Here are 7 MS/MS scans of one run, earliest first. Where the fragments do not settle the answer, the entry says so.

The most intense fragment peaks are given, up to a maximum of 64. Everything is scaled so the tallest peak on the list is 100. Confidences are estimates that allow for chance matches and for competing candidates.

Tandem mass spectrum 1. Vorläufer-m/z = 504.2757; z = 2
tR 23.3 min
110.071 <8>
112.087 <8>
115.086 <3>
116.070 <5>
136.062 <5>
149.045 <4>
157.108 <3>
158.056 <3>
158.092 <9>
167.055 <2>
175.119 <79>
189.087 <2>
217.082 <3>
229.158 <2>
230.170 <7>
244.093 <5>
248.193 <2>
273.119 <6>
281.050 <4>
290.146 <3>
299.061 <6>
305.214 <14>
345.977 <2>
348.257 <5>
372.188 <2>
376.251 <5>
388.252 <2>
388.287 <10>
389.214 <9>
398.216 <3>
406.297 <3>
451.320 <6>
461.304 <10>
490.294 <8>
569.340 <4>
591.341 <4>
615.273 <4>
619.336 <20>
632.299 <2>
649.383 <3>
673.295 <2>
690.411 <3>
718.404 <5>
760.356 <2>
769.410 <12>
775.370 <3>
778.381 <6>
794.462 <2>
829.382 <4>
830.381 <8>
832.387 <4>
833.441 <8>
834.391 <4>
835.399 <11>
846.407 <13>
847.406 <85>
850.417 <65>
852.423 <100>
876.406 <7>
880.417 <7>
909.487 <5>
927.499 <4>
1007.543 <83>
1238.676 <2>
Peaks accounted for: -
Best match: no reliable match

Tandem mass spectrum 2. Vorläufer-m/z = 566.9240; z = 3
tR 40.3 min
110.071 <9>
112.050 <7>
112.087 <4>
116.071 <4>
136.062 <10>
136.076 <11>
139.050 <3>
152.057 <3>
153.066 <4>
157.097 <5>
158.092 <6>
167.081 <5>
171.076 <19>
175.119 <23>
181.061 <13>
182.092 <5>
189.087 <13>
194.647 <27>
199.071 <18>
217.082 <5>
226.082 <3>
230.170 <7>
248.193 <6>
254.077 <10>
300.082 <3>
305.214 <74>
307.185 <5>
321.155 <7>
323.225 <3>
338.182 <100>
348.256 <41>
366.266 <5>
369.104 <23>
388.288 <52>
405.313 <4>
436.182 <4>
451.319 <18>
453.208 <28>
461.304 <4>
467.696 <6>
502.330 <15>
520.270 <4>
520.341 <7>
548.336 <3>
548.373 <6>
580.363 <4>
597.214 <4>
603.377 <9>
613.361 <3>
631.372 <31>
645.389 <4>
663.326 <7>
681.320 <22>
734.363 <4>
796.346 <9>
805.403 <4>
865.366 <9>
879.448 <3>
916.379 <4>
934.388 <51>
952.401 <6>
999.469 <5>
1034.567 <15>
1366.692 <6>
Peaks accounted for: -
Best match: not identified

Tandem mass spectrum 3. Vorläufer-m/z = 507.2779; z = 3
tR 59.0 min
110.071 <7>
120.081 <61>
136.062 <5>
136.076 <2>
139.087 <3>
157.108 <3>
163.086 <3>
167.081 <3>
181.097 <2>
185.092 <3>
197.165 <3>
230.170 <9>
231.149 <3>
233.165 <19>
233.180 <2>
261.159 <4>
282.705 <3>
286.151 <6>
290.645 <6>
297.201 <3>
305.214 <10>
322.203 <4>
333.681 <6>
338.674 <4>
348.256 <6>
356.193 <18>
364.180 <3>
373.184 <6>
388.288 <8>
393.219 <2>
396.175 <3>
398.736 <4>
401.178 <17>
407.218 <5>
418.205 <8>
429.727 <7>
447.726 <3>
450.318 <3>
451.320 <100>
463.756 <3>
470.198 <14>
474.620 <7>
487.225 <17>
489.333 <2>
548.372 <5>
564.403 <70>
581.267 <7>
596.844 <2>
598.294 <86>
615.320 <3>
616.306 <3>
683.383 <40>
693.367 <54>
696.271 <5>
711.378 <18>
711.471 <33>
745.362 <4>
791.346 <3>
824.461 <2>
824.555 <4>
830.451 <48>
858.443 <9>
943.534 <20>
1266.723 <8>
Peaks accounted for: -
Best match: not identified

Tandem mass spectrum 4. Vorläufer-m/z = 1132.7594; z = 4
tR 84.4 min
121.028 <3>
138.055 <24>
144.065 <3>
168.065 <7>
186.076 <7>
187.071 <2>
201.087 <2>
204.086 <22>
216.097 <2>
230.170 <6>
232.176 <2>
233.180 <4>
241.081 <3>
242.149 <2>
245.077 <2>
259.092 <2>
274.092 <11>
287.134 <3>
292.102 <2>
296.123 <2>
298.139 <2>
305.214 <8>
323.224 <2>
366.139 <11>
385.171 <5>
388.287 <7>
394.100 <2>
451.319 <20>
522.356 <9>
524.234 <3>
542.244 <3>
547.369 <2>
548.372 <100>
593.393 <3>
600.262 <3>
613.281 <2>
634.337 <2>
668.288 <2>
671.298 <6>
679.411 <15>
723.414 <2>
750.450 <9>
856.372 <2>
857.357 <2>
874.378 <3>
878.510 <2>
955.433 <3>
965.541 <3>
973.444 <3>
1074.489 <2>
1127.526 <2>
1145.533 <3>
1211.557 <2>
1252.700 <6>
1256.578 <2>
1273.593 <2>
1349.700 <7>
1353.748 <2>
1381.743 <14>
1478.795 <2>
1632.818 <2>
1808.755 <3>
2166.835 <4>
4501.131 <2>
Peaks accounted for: -
Best match: unidentified

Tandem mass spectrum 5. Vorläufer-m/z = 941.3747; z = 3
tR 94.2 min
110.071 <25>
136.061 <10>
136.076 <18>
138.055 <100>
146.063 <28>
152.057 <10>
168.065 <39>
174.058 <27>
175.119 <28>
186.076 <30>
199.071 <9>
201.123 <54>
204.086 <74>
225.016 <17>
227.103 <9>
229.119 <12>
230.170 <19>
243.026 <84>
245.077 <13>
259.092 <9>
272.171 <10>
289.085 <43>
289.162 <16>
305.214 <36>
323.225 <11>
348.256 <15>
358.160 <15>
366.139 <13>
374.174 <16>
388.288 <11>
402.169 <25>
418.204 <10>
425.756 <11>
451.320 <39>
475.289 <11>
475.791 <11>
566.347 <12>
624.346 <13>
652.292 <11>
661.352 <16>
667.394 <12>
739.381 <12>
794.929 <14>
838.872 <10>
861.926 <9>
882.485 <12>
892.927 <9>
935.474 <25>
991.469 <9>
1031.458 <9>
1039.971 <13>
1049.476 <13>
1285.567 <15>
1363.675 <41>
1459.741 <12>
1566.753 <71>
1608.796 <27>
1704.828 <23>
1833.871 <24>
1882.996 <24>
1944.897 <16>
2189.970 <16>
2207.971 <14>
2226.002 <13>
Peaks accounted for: 146.06 = a1, 174.06 = b1, 175.12 = y1, 289.09 = b2, 289.16 = y2, 305.21 = tag ion, 374.17 = a3, 402.17 = b3, 418.20 = y3, 425.76 = y4++, 475.29 = y5++, 475.79 = y5++ 13C, 661.35 = y9-H3PO4++
Best match: [Acetyl]-MDIEDEENMSS[Phospho]SS[Phospho]TDVK[TMTpro]ENR - doubtful; [Acetyl]-MDIEDEENMSS[Phospho]S[Phospho]STDVK[TMTpro]ENR - doubtful; [Acetyl]-MDIEDEENMS[Phospho]SS[Phospho]STDVK[TMTpro]ENR - doubtful; [Acetyl]-MDIEDEENMS[Phospho]SSS[Phospho]TDVK[TMTpro]ENR - doubtful
Localization is not certain.

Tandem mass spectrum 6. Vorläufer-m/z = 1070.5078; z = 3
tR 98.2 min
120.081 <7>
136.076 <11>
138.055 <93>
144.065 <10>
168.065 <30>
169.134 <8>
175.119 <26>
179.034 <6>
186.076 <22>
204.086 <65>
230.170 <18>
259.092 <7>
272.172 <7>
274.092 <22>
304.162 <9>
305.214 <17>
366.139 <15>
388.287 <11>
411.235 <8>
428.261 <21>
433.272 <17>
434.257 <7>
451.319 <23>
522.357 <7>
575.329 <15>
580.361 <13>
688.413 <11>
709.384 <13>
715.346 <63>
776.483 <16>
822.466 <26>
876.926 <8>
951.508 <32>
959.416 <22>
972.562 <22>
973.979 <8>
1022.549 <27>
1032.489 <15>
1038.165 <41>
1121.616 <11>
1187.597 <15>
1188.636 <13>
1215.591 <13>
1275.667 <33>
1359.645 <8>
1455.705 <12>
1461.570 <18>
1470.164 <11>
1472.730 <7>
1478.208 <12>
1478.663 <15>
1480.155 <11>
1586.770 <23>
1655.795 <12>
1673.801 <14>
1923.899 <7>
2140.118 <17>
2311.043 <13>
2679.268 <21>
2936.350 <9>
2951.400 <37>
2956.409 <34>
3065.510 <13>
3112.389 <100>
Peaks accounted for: -
Best match: no peptide assigned

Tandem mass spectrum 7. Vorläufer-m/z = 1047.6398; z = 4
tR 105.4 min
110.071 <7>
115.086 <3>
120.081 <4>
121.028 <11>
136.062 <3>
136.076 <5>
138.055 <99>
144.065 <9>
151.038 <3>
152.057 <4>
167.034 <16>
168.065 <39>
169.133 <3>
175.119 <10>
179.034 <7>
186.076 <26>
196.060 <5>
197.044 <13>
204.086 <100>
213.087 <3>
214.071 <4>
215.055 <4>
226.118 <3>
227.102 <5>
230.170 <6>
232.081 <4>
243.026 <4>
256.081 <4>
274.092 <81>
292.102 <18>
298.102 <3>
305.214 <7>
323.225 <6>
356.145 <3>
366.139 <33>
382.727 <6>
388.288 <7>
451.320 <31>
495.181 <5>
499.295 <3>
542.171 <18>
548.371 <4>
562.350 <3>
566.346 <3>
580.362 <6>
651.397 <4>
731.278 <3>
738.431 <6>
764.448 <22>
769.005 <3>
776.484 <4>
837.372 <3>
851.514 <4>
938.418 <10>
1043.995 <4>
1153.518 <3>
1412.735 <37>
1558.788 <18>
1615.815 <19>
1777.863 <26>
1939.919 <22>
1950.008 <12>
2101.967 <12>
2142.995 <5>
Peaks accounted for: -
Best match: no confident match

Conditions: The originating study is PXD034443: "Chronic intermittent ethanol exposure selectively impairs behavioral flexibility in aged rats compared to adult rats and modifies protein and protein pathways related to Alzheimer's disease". The sample was prepared from Rattus norvegicus. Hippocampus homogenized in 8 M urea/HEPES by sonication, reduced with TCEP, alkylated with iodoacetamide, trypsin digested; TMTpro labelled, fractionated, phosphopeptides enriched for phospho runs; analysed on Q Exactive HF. Conditions of this sample: material: hippocampus; time: aged (70 weeks old at start); extract: phosphopeptide enrichment; tmt mix: ethanol gavage and water gavage rats; fraction: 11. Protein cleavage by trypsin. For these measurements the instrument was Q Exactive HF.